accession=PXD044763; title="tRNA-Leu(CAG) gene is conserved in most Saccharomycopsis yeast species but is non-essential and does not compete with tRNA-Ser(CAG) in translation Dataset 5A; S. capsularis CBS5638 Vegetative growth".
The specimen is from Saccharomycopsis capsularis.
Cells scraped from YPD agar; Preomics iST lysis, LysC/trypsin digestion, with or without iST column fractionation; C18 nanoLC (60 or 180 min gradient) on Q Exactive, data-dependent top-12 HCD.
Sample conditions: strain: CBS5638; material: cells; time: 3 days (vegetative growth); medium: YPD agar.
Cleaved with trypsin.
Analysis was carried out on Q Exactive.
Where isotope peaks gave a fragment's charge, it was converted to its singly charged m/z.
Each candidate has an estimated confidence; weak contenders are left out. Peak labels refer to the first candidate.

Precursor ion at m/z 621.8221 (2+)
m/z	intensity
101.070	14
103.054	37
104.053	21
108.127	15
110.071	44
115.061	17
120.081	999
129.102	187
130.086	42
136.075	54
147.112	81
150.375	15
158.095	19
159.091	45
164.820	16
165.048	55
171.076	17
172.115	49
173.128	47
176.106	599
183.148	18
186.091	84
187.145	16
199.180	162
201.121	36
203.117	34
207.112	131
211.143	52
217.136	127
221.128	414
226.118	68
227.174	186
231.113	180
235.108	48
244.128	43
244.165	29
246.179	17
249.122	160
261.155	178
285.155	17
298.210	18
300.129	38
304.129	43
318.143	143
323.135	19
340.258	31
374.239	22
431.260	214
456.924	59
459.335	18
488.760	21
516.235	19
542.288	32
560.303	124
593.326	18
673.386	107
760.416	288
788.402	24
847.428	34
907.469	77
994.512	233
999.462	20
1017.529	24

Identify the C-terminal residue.
Lysine [K].

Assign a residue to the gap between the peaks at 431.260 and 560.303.
A residue mass of 129.043, that of glutamate (E), matches the observed gap of 129.043.

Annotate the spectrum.
* 120.081 = Imm-F
* 221.128 = a2
* 760.416 = y7
* 994.512 = y9
* 431.260 = y4
* 129.102 = y1-H2O
* 231.113 = b2-H2O
* 261.155 = y2
* 249.122 = b2
* 318.143 = b3-H2O
* 207.112 = int(SF-CO)
* 560.303 = y5
* 673.386 = y6
* 147.112 = y1
* 235.108 = int(SF)
* 173.128 = int(SI-CO)
* 244.128 = y2-NH3
* 130.086 = y1-NH3
* 201.121 = int(SI)
* 542.288 = y5-H2O
* 374.239 = y3
* 488.760 = y9-H2O^2+
* 285.155 = int(GLN)

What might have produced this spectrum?
- FTSFSIEGLNK - 0.99

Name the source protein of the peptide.
Altered inheritance of mitochondria protein 9, mitochondrial (DASC09_006700, A0AAV5QFW1, Saccharomycopsis crataegensis), residues 85 to 95.

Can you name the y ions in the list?
y1, y2, y3, y4, y5, y6, y7 and y9.

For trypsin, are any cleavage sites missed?
Missed sites: 0.

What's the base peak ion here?
The peak at m/z 120.081 is assigned to Imm-F, which represents the immonium ion of phenylalanine.